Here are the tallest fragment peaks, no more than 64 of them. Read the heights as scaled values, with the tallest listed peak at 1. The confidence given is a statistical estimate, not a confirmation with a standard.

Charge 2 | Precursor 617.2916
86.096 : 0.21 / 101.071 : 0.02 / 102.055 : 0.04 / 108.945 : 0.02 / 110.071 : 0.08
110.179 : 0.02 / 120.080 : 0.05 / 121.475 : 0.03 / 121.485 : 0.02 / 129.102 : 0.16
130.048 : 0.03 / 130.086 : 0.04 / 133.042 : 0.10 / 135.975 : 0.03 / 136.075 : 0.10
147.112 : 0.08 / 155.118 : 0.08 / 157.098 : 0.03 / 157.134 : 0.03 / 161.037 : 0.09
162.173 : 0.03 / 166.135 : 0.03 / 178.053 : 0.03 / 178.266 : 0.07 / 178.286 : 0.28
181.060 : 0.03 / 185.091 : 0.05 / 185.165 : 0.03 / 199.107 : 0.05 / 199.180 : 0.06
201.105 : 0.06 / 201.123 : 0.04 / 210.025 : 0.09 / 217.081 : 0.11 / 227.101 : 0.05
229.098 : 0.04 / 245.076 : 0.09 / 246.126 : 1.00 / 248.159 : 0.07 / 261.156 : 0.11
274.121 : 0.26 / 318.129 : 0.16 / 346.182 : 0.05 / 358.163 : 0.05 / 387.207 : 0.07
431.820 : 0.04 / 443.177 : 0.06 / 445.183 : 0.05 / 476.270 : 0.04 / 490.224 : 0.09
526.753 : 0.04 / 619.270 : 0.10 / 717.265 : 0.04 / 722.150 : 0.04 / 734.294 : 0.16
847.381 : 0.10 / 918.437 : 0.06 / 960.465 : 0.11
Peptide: C[Carbamidomethyl]ILIDENDNK
Confidence: confident
PTMs: carbamidomethylation on C1 | Error: -1.7 ppm | Cleavages seen: 7 of 9 | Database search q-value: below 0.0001
Matched peaks: 86.096 immonium L/I, 102.055 immonium E, 129.102 y1-H2O, 130.086 y1-NH3, 133.042 a1, 147.112 y1, 217.081 DE-CO internal, 245.076 DE internal, 246.126 a2, 261.156 y2, 274.121 b2, 358.163 IDE internal, 387.207 b3, 490.224 y4, 619.270 y5, 717.265 y6-NH3, 734.294 y6, 847.381 y7, 960.465 y8

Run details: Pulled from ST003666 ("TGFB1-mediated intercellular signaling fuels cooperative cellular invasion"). Organism: Homo sapiens. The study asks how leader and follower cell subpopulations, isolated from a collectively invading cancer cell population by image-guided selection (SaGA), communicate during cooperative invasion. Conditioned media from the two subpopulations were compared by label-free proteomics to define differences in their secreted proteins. Recorded for this sample: material: conditioned medium; strain: follower subpopulation. Protease for the digest: trypsin. Instrument: Thermo Orbitrap Fusion Lumos Tribrid; fragmentation: HCD.